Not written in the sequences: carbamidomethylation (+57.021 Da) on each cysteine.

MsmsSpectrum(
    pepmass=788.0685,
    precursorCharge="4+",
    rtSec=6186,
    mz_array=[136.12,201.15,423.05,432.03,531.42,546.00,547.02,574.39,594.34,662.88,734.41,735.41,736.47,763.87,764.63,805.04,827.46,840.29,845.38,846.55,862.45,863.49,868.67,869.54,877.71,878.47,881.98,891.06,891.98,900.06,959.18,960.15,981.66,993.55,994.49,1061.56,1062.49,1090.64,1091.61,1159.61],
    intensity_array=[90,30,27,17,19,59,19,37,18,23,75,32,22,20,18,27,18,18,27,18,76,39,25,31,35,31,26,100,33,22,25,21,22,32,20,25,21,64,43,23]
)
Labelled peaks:
- y5, 574.39
- y6 +C, 734.41
- y7 +Q, 862.45
- y7^2, 432.03
- y8 +M, 993.55
- y9 +P, 1090.64
- y9^2, 546.00
- y14^2, 840.29
- y7-17, 845.38
- b17-98^2, 900.06
- b18-98^2, 981.66
- b21-98^2, 1159.61
- parent-98^4, 763.87
- immonium Y, 136.12
- y6 iso1, 735.41
- y7-17 iso1, 846.55
- y7 iso1, 863.49
- y8 iso1, 994.49
- y9 iso1, 1091.61
Candidate sequences:
1. S[Phospho]DEEHTFETADAGSS[Phospho]ATYPMQCSALRK (confidence 10%)
2. S[Phospho]DEEHTFETADAGSSAT[Phospho]YPMQCSALRK (confidence 10%)
3. SDEEHTFET[Phospho]ADAGSS[Phospho]ATYPMQCSALRK (confidence 10%)
4. SDEEHTFET[Phospho]ADAGSSAT[Phospho]YPMQCSALRK (confidence 10%)
Localization is not certain.

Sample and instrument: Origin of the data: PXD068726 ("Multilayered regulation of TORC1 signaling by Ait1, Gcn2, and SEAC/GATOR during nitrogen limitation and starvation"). Derived from Saccharomyces cerevisiae. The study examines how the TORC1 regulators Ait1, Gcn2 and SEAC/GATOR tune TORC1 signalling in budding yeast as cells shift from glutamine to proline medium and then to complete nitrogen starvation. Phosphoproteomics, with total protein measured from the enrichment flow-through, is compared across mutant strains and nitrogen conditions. Protein digestion was performed with trypsin. Acquisition instrument: Orbitrap Fusion Lumos. Fragment tolerance: 0.5 m/z.